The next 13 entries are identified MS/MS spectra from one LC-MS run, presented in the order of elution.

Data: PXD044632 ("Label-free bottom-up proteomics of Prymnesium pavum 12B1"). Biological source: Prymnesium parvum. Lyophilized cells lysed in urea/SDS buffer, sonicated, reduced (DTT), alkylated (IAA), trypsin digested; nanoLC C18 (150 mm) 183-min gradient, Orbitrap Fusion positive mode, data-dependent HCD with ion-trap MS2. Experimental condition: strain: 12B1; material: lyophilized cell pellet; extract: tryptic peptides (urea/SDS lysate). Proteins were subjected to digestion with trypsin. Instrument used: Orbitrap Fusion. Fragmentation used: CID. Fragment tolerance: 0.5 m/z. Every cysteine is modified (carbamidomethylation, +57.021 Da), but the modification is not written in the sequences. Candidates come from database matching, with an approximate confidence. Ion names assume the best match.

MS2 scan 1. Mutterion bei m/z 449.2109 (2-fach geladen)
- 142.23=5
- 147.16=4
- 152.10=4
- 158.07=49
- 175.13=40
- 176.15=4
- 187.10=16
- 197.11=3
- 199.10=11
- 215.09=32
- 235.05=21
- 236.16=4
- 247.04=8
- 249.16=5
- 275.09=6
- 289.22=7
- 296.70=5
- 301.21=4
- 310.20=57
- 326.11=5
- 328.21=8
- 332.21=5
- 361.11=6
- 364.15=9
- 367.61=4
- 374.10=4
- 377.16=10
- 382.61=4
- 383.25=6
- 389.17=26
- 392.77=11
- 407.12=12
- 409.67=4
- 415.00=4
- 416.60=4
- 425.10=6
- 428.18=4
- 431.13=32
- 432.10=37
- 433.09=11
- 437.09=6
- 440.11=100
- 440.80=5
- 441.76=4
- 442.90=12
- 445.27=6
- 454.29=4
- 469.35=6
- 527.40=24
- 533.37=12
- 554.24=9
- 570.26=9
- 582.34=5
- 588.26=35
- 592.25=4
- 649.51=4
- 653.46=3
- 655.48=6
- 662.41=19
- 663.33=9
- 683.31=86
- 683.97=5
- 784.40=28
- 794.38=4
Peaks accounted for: y1 +K (147.16), y2 +Y (310.20), y4 +ED (554.24), y5 +E (683.31), y6 +T (784.40), y6^2 (392.77), b2 +LT (215.09), b5 +EED (588.26), y3-H2O (407.12), b2-H2O (197.11), b3-H2O (326.11), b5-H2O (570.26), a2 (187.10), a4 (445.27), precursor-H2O^2 (440.11)
Best match: LTEEDYK
Estimated probability: 99%

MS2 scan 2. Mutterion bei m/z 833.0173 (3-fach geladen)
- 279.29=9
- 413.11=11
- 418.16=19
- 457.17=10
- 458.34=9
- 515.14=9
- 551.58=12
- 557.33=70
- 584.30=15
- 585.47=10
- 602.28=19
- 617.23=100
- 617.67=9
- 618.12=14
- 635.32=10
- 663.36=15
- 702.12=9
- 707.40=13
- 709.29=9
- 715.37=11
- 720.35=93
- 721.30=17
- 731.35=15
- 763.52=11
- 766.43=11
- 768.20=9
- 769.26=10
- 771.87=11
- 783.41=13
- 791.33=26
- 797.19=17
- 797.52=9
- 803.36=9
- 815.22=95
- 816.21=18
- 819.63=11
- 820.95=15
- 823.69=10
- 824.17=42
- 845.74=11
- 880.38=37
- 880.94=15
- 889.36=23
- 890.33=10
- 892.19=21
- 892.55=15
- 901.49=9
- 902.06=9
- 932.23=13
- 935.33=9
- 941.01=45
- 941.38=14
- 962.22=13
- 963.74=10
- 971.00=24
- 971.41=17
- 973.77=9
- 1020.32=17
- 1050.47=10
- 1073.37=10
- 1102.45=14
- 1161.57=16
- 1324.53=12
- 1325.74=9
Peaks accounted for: y5 (557.33), y5^2 (279.29), y6 +Y (720.35), y7 +A (791.33), y10 +SAT (1050.47), y13 +GGC (1324.53), y18^2 (941.01), b4 (418.16), b6 +AQ (617.23), b10 (1102.45), b16^2 (803.36), b18^2 +TA (889.36), b19^2 +Y (971.00), b13-H2O^2 (635.32), b14-H2O^2 (715.37), b18-H2O^2 (880.38), y17^2 or y8 (892.55), y6 iso1 (721.30)
Best match: AACDAQPECVAGGCSATAYPADVR
Estimated probability: 90%

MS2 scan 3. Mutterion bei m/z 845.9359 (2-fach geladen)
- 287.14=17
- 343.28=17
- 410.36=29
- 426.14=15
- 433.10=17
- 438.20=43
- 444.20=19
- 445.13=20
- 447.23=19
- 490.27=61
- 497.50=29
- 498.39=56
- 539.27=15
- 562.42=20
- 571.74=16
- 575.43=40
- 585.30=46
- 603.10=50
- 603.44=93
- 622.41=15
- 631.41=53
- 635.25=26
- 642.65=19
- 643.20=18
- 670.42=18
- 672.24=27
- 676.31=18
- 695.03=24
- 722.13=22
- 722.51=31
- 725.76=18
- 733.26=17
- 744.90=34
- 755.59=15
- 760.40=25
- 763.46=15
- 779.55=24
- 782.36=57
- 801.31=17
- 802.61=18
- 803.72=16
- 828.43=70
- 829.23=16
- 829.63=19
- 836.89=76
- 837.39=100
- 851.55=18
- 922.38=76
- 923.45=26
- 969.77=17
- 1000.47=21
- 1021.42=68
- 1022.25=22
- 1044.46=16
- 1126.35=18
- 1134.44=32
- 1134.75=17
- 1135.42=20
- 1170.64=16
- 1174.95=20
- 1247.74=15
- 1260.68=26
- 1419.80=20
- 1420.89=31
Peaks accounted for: y4 (498.39), y5 +H (635.25), y6 +S (722.51), y7 +E (851.55), y8 +A (922.38), y9 +V (1021.42), y10 +L (1134.44), y11 +L (1247.74), y14^2 +GAL (744.90), y15^2 +D (802.61), b5 (444.20), b7 +LL (670.42), b14 (1419.80), b5-H2O (426.14), b6-H2O (539.27), precursor-H2O^2 (836.89), y8 iso1 (923.45), y9 iso1 (1022.25)
Best match: SDGALLLVAESHPEPR
Estimated probability: 99%

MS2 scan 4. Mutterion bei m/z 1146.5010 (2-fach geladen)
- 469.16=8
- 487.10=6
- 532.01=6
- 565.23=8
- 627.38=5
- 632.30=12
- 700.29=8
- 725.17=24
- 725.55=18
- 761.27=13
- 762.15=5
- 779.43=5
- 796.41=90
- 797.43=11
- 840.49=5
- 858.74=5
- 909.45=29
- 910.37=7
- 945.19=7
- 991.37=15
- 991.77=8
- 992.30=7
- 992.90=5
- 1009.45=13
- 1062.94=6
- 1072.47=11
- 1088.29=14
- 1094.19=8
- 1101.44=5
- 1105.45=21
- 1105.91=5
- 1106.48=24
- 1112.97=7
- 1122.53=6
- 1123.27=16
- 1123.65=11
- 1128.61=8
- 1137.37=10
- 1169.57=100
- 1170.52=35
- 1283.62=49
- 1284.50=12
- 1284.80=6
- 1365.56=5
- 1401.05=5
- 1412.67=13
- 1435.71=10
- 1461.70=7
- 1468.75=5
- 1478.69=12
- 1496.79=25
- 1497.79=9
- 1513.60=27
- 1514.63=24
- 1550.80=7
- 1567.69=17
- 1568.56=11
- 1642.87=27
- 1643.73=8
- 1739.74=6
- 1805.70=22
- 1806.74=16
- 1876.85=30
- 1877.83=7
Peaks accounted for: y5 (565.23), y6 +C (725.17), y7 +A (796.41), y8 +L (909.45), y9 +Y (1072.47), y10 +P (1169.57), y11 +N (1283.62), y12 +E (1412.67), y13 +T (1513.60), y14 +E (1642.87), y15 +Y (1805.70), y16 +A (1876.85), b6 (487.10), b10 (1009.45), b11 +N (1123.65), b14 +PYL (1496.79), b15 +A (1567.69), y20-H2O^2 (1094.19), b6-H2O (469.16), b7-H2O (632.30), b8-H2O (761.27), b10-H2O (991.37), b11-H2O (1105.45), b11-NH3 (1106.48), b13-H2O (1365.56), b14-H2O (1478.69), b15-NH3 (1550.80), a14 (1468.75), precursor-H2O^2 (1137.37), b8-H2O iso1 (762.15), y7 iso1 (797.43), y8 iso1 (910.37), y10 iso1 (1170.52), y11 iso1 (1284.50), b14 iso1 (1497.79), y13 iso1 (1514.63), b15 iso1 (1568.56), y14 iso1 (1643.73), y15 iso1 (1806.74), y16 iso1 (1877.83)
Best match: SGTGIAYETENPYLACSSESR
Estimated probability: 99%

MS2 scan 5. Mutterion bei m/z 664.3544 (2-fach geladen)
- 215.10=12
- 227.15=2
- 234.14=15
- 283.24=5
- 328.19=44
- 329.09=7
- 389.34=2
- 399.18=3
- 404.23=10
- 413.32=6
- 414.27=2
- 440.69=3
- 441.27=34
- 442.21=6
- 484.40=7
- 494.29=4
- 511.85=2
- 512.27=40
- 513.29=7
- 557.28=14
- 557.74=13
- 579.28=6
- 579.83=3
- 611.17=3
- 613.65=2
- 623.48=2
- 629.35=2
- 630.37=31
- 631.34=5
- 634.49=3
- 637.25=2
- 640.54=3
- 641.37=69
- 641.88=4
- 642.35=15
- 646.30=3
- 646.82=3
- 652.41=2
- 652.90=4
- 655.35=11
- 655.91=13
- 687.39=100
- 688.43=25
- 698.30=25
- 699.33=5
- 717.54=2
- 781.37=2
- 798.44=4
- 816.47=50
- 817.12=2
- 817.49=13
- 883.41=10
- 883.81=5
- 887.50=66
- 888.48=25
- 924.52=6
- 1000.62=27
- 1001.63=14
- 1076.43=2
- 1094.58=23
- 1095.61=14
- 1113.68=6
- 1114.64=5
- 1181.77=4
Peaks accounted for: y2 +SK (234.14), y4 +GL (404.23), y6 +PE (630.37), y7 +G (687.39), y8 +E (816.47), y9 +A (887.50), y10 +L (1000.62), y11 +L (1113.68), y11^2 (557.28), b2 +DV (215.10), b3 +L (328.19), b4 +L (441.27), b5 +A (512.27), b6 +E (641.37), b7 +G (698.30), b9 +PE (924.52), b11 +GL (1094.58), y8-H2O (798.44), b5-H2O (494.29), b6-H2O (623.48), a4 (413.32), a5 (484.40), precursor-H2O^2 (655.35), b4 iso1 (442.21), b5 iso1 (513.29), y6 iso1 (631.34), y7 iso1 (688.43), b7 iso1 (699.33), y9 iso1 (888.48), y10 iso1 (1001.63)
Best match: DVLLAEGPEGLSK
Estimated probability: 99%

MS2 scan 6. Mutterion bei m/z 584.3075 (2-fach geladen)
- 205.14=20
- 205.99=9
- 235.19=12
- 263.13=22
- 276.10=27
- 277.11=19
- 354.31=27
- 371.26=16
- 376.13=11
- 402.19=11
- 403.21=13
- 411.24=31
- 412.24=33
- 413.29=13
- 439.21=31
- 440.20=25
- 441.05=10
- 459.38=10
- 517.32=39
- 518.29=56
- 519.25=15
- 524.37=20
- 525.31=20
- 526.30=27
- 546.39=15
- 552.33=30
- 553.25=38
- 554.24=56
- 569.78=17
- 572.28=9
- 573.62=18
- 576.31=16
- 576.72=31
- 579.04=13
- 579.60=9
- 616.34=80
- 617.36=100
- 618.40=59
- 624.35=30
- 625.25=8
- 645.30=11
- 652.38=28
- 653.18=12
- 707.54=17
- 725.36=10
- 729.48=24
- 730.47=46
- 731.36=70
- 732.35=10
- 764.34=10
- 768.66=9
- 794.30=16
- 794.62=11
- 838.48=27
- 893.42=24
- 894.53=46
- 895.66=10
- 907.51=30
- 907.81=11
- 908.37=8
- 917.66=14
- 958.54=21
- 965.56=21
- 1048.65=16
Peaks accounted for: y3 +NLR (402.19), y4 +D (517.32), y5 +V (616.34), y6 +I (729.48), b2 +FG (205.14), b3 +A (276.10), b4 +Y (439.21), b5 +I (552.33), a4 (411.24), a9 (965.56)
Best match: FGAYIVDNLR
Estimated probability: 90%

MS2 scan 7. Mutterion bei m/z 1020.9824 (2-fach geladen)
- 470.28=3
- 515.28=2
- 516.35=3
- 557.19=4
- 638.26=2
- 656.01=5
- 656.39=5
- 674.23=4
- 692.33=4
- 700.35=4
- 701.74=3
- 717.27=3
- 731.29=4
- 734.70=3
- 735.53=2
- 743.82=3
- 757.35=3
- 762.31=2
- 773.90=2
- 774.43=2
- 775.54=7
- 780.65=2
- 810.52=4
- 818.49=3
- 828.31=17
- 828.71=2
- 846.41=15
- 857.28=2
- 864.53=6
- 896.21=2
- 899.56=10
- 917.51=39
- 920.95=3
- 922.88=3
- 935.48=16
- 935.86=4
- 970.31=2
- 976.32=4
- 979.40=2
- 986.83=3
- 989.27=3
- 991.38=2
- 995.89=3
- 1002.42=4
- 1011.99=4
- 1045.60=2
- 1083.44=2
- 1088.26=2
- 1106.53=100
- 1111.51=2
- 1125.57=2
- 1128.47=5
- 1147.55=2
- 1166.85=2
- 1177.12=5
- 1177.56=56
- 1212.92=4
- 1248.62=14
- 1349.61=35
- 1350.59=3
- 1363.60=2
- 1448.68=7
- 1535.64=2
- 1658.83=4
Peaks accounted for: y6 (762.31), y9 +PSC (1106.53), y10 +A (1177.56), y11 +A (1248.62), y12 +T (1349.61), y13 +V (1448.68), y14 +S (1535.64), y17^2 +FGT (920.95), b7 (692.33), b9 +TA (864.53), b10 +A (935.48), y4-NH3 (515.28), y8-H2O (991.38), b8-H2O (775.54), b9-H2O (846.41), b10-H2O (917.51), b14-NH3 (1363.60), precursor-H2O^2 (1011.99), y12 iso1 (1350.59)
Best match: SLFGTSVTAAPSCTEWQAK
Estimated probability: 99%

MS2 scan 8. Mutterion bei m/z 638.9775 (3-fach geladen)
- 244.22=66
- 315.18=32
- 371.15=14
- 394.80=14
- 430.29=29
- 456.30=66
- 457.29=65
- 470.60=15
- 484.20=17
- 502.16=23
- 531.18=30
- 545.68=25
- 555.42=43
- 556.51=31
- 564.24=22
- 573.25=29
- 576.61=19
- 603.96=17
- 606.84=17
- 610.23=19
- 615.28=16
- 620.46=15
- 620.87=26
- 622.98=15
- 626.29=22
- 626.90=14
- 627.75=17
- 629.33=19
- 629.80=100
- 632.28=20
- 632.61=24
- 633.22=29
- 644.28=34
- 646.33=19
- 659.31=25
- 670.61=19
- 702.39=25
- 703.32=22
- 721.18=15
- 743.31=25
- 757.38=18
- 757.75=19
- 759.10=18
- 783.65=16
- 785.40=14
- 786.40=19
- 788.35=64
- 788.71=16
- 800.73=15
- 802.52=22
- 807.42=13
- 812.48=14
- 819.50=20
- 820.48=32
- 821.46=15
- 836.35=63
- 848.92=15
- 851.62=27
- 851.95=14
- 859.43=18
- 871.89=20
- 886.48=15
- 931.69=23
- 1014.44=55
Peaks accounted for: y2 +PK (244.22), y3 +A (315.18), y4 +D (430.29), y5 +T (531.18), y6 +Q (659.31), y7 +E (788.35), y7^2 (394.80), y15^2 (807.42), y16^2 +E (871.89), b5 (502.16), b6 +A (573.25), b7 +A (644.28), b8 +L (757.38), b9 +E (886.48), b10 +Q (1014.44), b11^2 +L (564.24), b14^2 +EQT (743.31), b16^2 +DA (836.35), b5-H2O (484.20), b7-H2O (626.29), b11-H2O^2 (555.42), precursor-H2O^3 (633.22)
Best match: TAEAEAALEQLEQTDAPK
Estimated probability: 99%

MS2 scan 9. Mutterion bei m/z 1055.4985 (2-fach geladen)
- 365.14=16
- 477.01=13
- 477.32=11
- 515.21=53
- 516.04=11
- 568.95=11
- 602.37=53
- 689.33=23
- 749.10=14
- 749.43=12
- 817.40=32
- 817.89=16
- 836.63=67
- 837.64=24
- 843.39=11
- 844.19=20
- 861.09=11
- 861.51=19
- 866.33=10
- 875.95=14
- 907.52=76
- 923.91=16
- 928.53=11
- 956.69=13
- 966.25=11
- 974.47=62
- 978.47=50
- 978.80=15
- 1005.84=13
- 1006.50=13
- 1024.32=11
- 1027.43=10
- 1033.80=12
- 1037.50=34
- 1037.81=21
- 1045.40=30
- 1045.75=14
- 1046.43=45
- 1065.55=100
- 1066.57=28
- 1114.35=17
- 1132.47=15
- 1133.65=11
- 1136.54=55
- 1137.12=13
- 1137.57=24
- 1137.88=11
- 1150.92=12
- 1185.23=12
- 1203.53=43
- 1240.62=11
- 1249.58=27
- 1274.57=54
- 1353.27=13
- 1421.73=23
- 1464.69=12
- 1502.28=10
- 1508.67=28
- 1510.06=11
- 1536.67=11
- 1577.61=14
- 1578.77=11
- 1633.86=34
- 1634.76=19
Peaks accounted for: y5 (515.21), y6 +S (602.37), y7 +F (749.43), y8 +S (836.63), y9 +A (907.52), y10 +A (978.47), y11 +S (1065.55), y12 +A (1136.54), y12^2 (568.95), y13 +L (1249.58), y15 +GD (1421.73), y16 +D (1536.67), y17 +P (1633.86), y17^2 (817.40), b4 (477.32), b6 +PD (689.33), b9 +GDL (974.47), b10 +A (1045.40), b11 +S (1132.47), b12 +A (1203.53), b13 +A (1274.57), b15 +SF (1508.67), b8-H2O (843.39), b10-H2O (1027.43), b16-H2O (1577.61), precursor-H2O^2 (1046.43), y5 iso1 (516.04), y8 iso1 (837.64), y11 iso1 (1066.57), b11 iso1 (1133.65), b16-H2O iso1 (1578.77), y17 iso1 (1634.76)
Best match: VFDDPDGDLASAASFSPGTLK
Estimated probability: 99%

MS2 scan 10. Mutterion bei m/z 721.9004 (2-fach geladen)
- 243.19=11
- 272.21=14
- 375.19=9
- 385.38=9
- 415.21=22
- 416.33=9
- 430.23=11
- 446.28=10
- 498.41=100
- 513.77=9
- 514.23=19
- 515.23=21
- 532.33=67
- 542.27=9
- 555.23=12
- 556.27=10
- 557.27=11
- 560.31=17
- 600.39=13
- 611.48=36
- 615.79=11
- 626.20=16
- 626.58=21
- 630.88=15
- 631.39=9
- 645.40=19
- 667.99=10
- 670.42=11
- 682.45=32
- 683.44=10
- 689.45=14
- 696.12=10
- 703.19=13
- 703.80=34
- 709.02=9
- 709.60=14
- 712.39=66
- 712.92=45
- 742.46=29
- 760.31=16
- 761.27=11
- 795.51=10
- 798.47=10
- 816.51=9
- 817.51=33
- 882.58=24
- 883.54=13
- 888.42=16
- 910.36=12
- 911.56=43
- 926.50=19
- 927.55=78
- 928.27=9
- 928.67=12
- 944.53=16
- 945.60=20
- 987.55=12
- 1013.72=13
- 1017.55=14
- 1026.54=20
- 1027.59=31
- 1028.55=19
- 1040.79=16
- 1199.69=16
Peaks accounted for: y4 (532.33), y5 +L (645.40), y7 +GD (817.51), y8 +A (888.42), y9 +E (1017.55), b6 (555.23), b9 +AGD (798.47), b10 +L (911.56), y6-H2O (742.46), precursor-H2O^2 (712.92)
Best match: VLAAAEAGDLPLFR
Estimated probability: 99%

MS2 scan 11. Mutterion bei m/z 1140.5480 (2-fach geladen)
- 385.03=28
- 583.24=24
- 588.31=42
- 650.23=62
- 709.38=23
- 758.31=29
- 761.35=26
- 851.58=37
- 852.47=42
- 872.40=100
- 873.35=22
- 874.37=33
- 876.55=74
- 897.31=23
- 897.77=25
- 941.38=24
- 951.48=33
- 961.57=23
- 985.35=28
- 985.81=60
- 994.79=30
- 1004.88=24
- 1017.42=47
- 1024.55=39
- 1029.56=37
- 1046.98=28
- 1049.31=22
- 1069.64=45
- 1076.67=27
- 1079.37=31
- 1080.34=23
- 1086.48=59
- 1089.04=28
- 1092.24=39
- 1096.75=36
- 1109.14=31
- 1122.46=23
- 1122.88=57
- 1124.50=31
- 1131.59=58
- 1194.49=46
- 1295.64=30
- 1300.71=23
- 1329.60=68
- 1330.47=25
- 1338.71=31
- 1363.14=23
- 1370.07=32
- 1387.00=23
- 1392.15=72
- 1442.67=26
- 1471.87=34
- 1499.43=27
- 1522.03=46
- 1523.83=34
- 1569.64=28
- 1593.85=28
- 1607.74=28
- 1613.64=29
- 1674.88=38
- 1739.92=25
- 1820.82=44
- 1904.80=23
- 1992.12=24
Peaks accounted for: y5 (588.31), y7 +GL (758.31), y8 +N (872.40), y9 +L (985.35), y10 +T (1086.48), y12 +DQ (1329.60), y13 +L (1442.67), b6 (709.38), b8 +EL (951.48), b10 +DQ (1194.49), b11 +T (1295.64), b16 (1820.82), b17-NH3 (1904.80), precursor-H2O^2 (1131.59), y8 iso1 (873.35), y12 iso1 (1330.47)
Best match: ESSEYLELDQTLNGLQTSPR
Estimated probability: 90%

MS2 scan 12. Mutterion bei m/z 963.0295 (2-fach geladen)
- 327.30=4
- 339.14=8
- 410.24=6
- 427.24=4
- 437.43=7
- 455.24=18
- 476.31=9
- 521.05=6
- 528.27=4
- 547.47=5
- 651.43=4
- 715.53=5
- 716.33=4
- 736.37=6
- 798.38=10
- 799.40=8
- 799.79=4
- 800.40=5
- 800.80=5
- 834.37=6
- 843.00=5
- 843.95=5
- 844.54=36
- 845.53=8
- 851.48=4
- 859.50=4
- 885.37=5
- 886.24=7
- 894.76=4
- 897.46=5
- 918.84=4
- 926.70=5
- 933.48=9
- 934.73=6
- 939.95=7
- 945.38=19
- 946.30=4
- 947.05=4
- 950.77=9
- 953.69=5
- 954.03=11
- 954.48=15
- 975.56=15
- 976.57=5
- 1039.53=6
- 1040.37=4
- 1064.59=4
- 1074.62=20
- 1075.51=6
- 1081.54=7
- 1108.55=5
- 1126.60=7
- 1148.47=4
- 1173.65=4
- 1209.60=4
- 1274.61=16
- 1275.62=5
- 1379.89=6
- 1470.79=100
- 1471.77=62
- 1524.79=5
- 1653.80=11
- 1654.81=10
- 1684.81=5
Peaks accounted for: y4 (476.31), y5 +A (547.47), y8 +PTV (844.54), y9 +M (975.56), y10 +V (1074.62), y11 +V (1173.65), y12 +T (1274.61), y14 +PV (1470.79), b4 (455.24), b6 +PV (651.43), b8 +TV (851.48), b9 +V (950.77), b10 +M (1081.54), b3-NH3 (339.14), b4-H2O (437.43), b8-NH3 (834.37), b9-NH3 (933.48), b10-NH3 (1064.59), a4 (427.24), precursor-H2O^2 (954.03), y8 iso1 (845.53), y9 iso1 (976.57), y10 iso1 (1075.51), y12 iso1 (1275.62), y14 iso1 (1471.77)
Best match: QLNVPVTVVMPTVAPMTK
Estimated probability: 90%

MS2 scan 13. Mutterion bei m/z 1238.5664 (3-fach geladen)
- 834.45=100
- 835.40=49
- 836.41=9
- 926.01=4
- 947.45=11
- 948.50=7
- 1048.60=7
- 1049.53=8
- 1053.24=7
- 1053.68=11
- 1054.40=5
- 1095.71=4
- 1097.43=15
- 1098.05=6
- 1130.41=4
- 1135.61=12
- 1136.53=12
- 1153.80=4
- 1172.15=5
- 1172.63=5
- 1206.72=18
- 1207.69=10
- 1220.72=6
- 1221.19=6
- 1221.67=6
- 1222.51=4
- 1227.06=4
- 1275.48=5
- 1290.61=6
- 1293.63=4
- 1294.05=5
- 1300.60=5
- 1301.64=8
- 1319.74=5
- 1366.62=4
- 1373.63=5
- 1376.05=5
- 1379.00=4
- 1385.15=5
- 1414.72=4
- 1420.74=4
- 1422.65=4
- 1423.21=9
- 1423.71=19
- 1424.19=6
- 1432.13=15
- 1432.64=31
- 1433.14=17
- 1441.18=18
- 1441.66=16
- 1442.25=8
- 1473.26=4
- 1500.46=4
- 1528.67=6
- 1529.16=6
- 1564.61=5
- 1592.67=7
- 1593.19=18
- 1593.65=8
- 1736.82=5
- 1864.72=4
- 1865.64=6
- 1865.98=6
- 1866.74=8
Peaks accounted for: y8 (834.45), y9 +I (947.45), y10 +T (1048.60), y11 +S (1135.61), y12 +A (1206.72), y13 +L (1319.74), y14 +T (1420.74), y27^2 (1423.71), b12 (1300.60), y13-H2O (1301.64), b27-H2O^2 or b27-NH3^2 (1432.13), y8 iso1 (835.40), y9 iso1 (948.50)
Best match: NTAAHEFPFDAVSNYAEGPM[Oxidation]QTLASTIPSSTEGTR
Estimated probability: 90%